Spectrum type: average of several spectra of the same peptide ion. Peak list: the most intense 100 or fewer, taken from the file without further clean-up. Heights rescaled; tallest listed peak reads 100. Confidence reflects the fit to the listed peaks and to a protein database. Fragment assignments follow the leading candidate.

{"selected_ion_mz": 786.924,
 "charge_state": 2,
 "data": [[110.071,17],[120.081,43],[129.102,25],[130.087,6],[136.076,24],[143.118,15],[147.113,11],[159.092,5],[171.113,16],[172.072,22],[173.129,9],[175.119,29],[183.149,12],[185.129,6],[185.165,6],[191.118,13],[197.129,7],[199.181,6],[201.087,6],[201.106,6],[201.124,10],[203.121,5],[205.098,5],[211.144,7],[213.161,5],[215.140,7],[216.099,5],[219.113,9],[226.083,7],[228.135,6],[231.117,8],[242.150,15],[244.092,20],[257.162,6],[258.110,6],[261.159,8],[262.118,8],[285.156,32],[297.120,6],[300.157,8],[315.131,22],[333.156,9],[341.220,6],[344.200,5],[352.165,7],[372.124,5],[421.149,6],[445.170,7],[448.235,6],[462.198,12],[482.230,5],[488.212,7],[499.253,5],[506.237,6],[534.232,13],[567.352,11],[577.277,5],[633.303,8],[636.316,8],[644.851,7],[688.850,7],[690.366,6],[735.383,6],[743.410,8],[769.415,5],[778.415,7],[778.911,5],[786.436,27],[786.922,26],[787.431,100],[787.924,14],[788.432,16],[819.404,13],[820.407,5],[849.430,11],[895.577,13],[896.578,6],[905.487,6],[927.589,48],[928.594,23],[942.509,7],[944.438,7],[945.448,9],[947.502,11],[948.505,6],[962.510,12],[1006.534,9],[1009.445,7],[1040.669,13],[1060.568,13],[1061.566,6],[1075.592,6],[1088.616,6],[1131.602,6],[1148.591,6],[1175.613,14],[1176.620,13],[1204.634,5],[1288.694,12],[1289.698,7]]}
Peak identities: y1 +R 175.12; y4 +AAM 448.24; y5 +E 577.28; y6 +L 690.37; y7 +E 819.40; y8 +K 947.50; y10 +DL 1175.61; y11 +I 1288.69; y11++ 644.85; b2 +NG 172.07; b3 +I 285.16; a3 257.16; parent-NH3++ 778.42; parent++ 786.92; parent-NH3++ iso1 778.91; y7 iso1 820.41; y8 iso1 948.51; y10 iso1 1176.62; y11 iso1 1289.70
Best hit: NGIIDLKELEAAMR (prob. 99%)
PTMs: none; Chemical formula: C67H117N19O22S; Calculated monoisotopic mass: 1571.8341 Da; Intensity explained: 20%; Cleavages seen: 9 of 13; Protein: Cysteine desulfurase IscS (iscS, P0A6B7); Organism: Escherichia coli; Residues whose order the peaks leave open: N1-G2, D5-L6, A11-M13

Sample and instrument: The sample was sourced from Escherichia coli. Peptide fragmentation: HCD.